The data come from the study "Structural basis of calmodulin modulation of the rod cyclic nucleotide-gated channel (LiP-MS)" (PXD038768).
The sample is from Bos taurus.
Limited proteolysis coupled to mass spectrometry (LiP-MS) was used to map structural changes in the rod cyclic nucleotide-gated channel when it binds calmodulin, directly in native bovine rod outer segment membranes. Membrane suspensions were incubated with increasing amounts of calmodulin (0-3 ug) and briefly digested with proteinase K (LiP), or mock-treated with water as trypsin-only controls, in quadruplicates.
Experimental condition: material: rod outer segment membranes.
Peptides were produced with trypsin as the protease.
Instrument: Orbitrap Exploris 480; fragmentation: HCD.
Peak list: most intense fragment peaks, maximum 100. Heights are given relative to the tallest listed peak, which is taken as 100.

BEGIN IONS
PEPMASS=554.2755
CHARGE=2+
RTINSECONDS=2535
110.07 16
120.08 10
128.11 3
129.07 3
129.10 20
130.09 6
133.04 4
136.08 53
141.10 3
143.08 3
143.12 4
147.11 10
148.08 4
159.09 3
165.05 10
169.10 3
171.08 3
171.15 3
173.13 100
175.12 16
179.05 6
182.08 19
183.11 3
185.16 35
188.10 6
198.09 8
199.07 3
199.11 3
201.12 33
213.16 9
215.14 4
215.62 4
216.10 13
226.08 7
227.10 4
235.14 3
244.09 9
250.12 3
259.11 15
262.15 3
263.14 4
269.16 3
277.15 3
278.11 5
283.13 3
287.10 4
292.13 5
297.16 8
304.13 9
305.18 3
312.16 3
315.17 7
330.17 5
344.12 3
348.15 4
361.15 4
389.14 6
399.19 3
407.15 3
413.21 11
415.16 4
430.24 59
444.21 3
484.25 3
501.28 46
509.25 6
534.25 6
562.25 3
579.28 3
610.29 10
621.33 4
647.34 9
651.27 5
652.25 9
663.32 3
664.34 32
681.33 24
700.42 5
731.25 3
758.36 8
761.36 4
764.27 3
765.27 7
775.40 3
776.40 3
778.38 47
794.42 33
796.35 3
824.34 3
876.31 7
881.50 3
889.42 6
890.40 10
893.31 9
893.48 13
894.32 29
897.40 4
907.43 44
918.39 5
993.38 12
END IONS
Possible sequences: {"SLENYAPASR": 0.99}
PTMs: none; Monoisotopic mass: 1106.5356 Da; Error: +0.7 ppm; Share of listed intensity explained: 51%; Cleavages seen: 7 of 9; Neutral mass: 1106.536 Da
Assignments: a2 (173.13), y4 (430.24), immonium Y (136.08), y7 (778.38), y5 (501.28), y8 (907.43), b2 (201.12), y6 (664.34), y1 (175.12), internal EN-CO (216.10), y4-NH3 (413.21), y8-NH3 (890.40), internal EN (244.09), internal EN-H2O (226.08), y8-H2O (889.42), internal ENY-H2O (389.14), internal NY (278.11), b3 (330.17), y7-NH3 (761.36), b3-H2O (312.16), internal AP (169.10), internal AP-CO (141.10), internal ENY (407.15), y5-NH3 (484.25), b4 (444.21), y2 (262.15), internal NY-CO (250.12), b2-H2O (183.11)